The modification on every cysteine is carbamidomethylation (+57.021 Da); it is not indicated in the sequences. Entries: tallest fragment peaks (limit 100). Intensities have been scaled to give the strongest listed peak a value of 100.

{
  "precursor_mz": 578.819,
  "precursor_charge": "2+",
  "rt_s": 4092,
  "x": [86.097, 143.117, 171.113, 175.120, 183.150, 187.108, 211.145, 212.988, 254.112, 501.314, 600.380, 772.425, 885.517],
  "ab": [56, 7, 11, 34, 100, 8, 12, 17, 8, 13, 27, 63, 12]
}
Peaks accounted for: y1 175.120, y5 501.314, y6 600.380, y8 772.425, y9 885.517, b3-18 254.112, int IG-28 143.117, int IG 171.113, int PI-28 183.150, int PI 211.145, L/I immonium 86.097
Call: SSPIGDVAAAIR (confidence 90%)
Modified residues: none
Theoretical neutral mass: 1155.6248 Da
Bonds covered: 5 of 11
Observed mass: 1155.623 Da

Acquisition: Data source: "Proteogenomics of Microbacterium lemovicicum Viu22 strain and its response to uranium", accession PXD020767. Origin (species): Microbacterium sp. LEw-1055. Recorded for this sample: strain: Viu22. Proteolysis was carried out with trypsin. Spectrometer: Q Exactive HF.